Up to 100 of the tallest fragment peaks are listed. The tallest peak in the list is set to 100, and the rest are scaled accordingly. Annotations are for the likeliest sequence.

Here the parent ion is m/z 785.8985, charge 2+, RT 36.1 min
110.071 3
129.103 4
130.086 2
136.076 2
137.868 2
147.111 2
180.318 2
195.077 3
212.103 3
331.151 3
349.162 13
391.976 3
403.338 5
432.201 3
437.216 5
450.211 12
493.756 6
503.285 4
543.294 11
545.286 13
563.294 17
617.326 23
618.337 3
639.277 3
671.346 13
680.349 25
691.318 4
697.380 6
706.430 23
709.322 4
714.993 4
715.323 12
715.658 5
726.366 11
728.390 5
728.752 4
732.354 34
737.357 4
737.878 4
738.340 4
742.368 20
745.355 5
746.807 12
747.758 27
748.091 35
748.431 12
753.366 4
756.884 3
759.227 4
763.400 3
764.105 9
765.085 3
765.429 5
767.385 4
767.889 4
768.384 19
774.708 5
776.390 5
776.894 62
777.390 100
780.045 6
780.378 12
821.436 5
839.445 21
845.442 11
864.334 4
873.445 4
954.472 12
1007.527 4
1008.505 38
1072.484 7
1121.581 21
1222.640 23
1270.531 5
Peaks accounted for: 110.07 is imm. H, 129.10 is y1-H2O, 130.09 is y1-NH3, 136.08 is imm. Y, 147.11 is y1, 195.08 is b2-NH3, 212.10 is b2, 331.15 is b3-H2O, 349.16 is b3, 432.20 is b4-H2O, 450.21 is b4, 503.29 is y4, 545.29 is b5-H2O, 563.29 is b5, 617.33 is y5, 671.35 is y11-H2O(2+), 680.35 is y11(2+), 709.32 is b6-NH3, 715.32 is y6-NH3, 726.37 is b6, 732.35 is y6, 776.89 is p-H2O(2+), 777.39 is p-NH3(2+), 821.44 is b7-H2O, 839.45 is b7, 845.44 is y7, 954.47 is b8, 1008.51 is y8, 1121.58 is y9, 1222.64 is y10
Proposed sequence: PNHTIYIN[+0.9840]NLNEK
How sure: very strong, 99%
Chemical formula: C69H107N19O23; Matched intensity: 61%; Residues the ladder does not order: P1-N2, L10-E12

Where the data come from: The sample was prepared from Homo sapiens. Protease for the digest: trypsin. The technique used to fragment the peptides was HCD.